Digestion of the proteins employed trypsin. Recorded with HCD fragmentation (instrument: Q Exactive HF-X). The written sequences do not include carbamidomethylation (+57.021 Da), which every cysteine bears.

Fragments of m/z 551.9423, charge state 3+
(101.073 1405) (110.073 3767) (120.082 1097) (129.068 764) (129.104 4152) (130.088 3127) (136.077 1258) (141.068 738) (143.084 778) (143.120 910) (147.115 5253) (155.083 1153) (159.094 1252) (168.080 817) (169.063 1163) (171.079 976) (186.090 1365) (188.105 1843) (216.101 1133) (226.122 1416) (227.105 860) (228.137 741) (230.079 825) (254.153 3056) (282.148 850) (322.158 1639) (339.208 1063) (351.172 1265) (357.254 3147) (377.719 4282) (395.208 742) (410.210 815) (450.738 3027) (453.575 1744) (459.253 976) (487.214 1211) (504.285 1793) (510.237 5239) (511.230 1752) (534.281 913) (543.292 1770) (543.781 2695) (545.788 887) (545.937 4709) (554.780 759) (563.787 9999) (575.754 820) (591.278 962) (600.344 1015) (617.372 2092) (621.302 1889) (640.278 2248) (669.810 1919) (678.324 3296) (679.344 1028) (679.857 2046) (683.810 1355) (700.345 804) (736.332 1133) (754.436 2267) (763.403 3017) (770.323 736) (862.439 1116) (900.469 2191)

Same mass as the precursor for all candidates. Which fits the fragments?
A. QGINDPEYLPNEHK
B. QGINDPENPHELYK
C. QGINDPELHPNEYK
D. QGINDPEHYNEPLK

D, which is QGINDPEHYNEPLK.

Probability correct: 99%
Identified fragments: 101.073 a1, 110.073 immonium H, 129.104 y1-H2O, 130.088 y1-NH3, 136.077 immonium Y, 147.115 y1, 168.080 b2-H2O, 169.063 b2-NH3, 186.090 b2, 227.105 internal PE, 228.137 internal IN, 230.079 internal ND, 282.148 b3-NH3, 357.254 y3, 395.208 b4-H2O, 450.738 y7^2, 510.237 b5-H2O, 545.937 precursor-H2O^3, 554.780 y9-H2O^2, 563.787 y9^2, 575.754 b10-H2O^2, 600.344 y5, 621.302 y10^2, 640.278 b11-H2O^2, 669.810 y11-NH3^2, 678.324 y11^2, 736.332 b7-H2O, 763.403 y6, 770.323 internal PEHYNE, 900.469 y7